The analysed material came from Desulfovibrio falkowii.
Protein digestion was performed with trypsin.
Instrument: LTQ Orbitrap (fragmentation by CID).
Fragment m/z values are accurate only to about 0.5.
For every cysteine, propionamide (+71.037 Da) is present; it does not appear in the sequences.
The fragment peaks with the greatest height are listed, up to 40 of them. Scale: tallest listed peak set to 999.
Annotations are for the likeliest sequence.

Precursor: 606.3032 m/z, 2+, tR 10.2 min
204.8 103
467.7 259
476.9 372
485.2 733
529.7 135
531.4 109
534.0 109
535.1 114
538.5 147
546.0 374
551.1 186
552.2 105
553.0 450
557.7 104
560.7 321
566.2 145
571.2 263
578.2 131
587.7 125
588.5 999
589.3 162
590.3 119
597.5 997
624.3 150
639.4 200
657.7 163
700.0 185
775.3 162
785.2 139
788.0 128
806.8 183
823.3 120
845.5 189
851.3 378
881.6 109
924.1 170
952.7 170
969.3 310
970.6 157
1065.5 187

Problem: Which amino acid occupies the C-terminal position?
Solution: Lysine, symbol K.

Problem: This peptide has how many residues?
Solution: 12 amino acid residues.

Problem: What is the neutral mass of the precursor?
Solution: The value is 1210.592 Da, the product of (m/z − 1.00728) and 2.

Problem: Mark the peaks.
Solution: b10^2 476.9, y10^2 485.2, b5-17 534.0, b5 551.1, precursor-18^2 597.5, y8 775.3, b9 851.3, y10 969.3, b11 1065.5

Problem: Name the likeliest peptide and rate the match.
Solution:
1) LEGHNGAGDTLK (confidence 99%)

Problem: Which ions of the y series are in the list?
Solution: y8 and y10.

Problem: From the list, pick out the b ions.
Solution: b5, b9, b10 and b11.

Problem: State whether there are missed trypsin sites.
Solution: Zero.